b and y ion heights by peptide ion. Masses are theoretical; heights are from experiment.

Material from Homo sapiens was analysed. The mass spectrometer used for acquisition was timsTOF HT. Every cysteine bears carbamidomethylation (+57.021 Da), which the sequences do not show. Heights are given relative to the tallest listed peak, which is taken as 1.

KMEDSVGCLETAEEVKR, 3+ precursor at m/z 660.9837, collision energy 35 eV
303.214(0.51) <y2>|345.660(1.00) <b6++>|366.206(0.53) <y6++>|402.282(0.27) <y3>|416.730(0.72) <y7++>
454.186(0.78) <b8++>|481.251(0.57) <y8++>|504.212(0.24) <b4>|510.728(0.49) <b9++>|531.325(0.32) <y4>
537.793(0.31) <y9++>|591.244(0.50) <b5>|646.319(0.40) <y11++>|660.367(0.36) <y5>|690.313(0.29) <b6>
695.853(0.15) <y12++>|731.405(0.50) <y6>|739.369(0.38) <y13++>|747.334(0.71) <b7>|796.883(0.26) <y14++>
832.452(0.27) <y7>|861.404(0.23) <y15++>|907.365(0.28) <b8>|926.924(0.83) <y16++>|961.495(0.68) <y8>
1020.449(0.32) <b9>|1074.579(0.24) <y9>|1149.491(0.29) <b10>|1234.610(0.27) <y10>|1321.576(0.18) <b12>

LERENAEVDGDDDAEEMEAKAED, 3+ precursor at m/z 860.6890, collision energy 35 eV
263.087(0.52) <y2>|334.124(0.18) <y3>|399.235(0.14) <b3>|421.704(0.12) <b7++>|461.695(0.24) <y8++>
462.219(0.32) <y4>|526.216(0.36) <y9++>|528.278(0.31) <b4>|528.751(0.08) <b9++>|533.257(0.30) <y5>
614.776(0.26) <b11++>|642.321(0.14) <b5>|662.299(0.48) <y6>|672.289(0.21) <b12++>|676.762(0.40) <y12++>
713.358(0.15) <b6>|729.803(0.34) <b13++>|765.321(0.27) <b14++>|793.340(0.31) <y7>|829.842(0.22) <b15++>
842.400(0.33) <b7>|894.364(1.00) <b16++>|922.382(0.37) <y8>|941.469(0.22) <b8>|959.884(0.16) <b17++>
1024.405(0.17) <b18++>|1051.425(0.22) <y9>|1056.496(0.20) <b9>|1059.924(0.24) <b19++>|1113.517(0.23) <b10>
1122.462(0.38) <y10>|1123.971(0.25) <b20++>|1159.490(0.25) <b21++>|1169.467(0.24) <y21++>|1224.011(0.34) <b22++>
1228.544(0.10) <b11>|1343.571(0.19) <b12>|1467.543(0.12) <y13>|1524.564(0.25) <y14>

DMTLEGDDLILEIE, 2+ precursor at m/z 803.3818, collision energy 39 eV
461.206(0.34) <b4>|590.249(1.00) <b5>|877.324(0.56) <b8>|990.408(0.49) <b9>|1103.493(0.25) <b10>